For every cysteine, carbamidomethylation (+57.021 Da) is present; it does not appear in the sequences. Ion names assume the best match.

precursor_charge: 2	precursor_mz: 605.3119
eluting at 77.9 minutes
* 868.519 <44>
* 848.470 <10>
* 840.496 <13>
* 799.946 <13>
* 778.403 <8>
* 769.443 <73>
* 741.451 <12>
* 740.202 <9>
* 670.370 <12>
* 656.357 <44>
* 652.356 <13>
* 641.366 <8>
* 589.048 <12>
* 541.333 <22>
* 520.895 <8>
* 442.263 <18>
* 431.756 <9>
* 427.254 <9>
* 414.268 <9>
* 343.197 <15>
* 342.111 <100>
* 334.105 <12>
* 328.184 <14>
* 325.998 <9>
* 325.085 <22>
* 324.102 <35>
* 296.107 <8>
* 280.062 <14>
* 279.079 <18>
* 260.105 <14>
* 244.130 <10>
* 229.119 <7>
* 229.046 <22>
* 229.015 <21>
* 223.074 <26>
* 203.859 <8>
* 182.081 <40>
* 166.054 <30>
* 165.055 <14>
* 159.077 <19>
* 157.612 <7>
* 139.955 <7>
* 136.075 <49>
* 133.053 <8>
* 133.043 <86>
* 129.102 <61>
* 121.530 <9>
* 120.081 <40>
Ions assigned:
- y1, 182.081
- y2, 342.111
- b2, 244.130
- b3, 343.197
- b4, 442.263
- b5, 541.333
- b6, 656.357
- b7, 769.443
- b8, 868.519
- y2-18, 324.102
- a4, 414.268
- a7, 741.451
- int VDL, 328.184
- int VVDL, 427.254
- imm C(cam), 133.043
- imm Y, 136.075
First choice: KDVVVDLVCY 99%
PTMs: only the fixed ones
Monoisotopic mass: 1208.6111 Da
Error: -1.5 ppm
Matched intensity: 54%
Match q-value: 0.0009

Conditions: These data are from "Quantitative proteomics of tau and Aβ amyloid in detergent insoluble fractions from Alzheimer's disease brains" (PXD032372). Species of origin: Homo sapiens. Recorded for this sample: material: frontal cortex; clinical group: Alzheimer's disease. Protein digestion was performed with Lys-N. MS/MS on Orbitrap Eclipse, fragmentation by HCD.